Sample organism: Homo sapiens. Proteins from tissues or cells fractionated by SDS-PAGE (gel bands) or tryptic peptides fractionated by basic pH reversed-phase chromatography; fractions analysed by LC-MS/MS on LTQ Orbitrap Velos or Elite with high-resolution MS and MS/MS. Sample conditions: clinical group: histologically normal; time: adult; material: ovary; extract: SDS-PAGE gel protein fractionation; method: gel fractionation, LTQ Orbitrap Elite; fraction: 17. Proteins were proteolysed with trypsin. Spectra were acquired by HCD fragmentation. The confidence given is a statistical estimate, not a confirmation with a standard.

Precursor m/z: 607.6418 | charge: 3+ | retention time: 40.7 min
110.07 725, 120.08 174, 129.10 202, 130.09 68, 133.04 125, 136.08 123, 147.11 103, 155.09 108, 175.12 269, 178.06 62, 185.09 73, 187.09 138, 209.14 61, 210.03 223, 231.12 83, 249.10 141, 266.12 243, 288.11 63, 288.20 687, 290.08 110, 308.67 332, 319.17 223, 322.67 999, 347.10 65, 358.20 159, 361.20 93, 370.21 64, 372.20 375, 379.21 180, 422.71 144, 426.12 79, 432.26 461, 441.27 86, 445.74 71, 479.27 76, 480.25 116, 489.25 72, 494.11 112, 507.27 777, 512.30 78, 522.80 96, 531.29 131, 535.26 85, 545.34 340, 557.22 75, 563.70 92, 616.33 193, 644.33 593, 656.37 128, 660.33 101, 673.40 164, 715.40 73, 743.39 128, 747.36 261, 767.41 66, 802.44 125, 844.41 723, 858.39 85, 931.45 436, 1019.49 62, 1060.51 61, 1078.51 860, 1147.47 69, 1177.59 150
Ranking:
#1 HQLQHVFSPSEQDLR 0.99
Modified residues: none
Chemical formula: C79H121N25O25
Precursor error: +3.9 ppm
Species: Homo sapiens
Neutral mass: 1819.904 Da
Fragment ions: b5++ 322.67, y9+ 1078.51, b4+ 507.27, H immonium 110.07, y7+ 844.41, y2+ 288.20, b5+ 644.33, y8+ 931.45, b6++ 372.20, y1+ 175.12, y6+ 747.36, b2+ 266.12, a5+ 616.33, b3+ 379.21, F immonium 120.08, y10+ 1177.59, y7++ 422.71, b2-NH3+ 249.10, y4+ 531.29, b6+ 743.39, b8-H2O++ 480.25, y5+ 660.33, b3-H2O+ 361.20, a4+ 479.27, int(PSEQD) 557.22, a6+ 715.40, int(SP) 185.09, b8++ 489.25, b7++ 445.74, int(QLQ) 370.21, y9-H2O+ 1060.51